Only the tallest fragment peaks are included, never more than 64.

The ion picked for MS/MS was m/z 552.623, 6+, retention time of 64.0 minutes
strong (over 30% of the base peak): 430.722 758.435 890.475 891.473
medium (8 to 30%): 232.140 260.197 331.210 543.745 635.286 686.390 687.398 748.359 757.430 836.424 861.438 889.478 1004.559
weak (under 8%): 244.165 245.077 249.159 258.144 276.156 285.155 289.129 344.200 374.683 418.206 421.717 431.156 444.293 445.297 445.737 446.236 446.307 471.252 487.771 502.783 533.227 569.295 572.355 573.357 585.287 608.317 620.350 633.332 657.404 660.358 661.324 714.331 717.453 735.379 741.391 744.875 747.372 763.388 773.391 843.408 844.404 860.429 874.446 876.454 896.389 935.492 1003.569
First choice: GQVLC[Carbamidomethyl]KPGSIKPHTHFTGEVYILSKDEGGR
Estimated confidence: 0.90
Mods: carbamidomethylation on C5 | Calculated mass: 3309.6928 Da | Share of listed intensity explained: 13% | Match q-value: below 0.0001 | Protein match: Elongation factor Tu (tuf1, Q1LI13) | Residues: 292-321 | Observed mass: 3309.694 Da | Residues whose order the peaks leave open: G1-V3, L4-V20, E27-G28, G29-R30
Annotation: 232.140 (y2) | 285.155 (b3) | 374.683 (y7²⁺) | 418.206 (y4) | 487.771 (y9²⁺) | 533.227 (y5) | 569.295 (y10²⁺) | 661.324 (y6) | 748.359 (y7) | 844.404 (y8-NH3) | 861.438 (y8)

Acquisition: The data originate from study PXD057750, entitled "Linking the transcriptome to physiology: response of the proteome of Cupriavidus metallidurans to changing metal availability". Derived from Cupriavidus metallidurans CH34. Recorded for this sample: medium: Tris-buffered mineral salt medium with sodium gluconate. Protease used: trypsin. Run on Orbitrap Exploris 480, fragmented with HCD.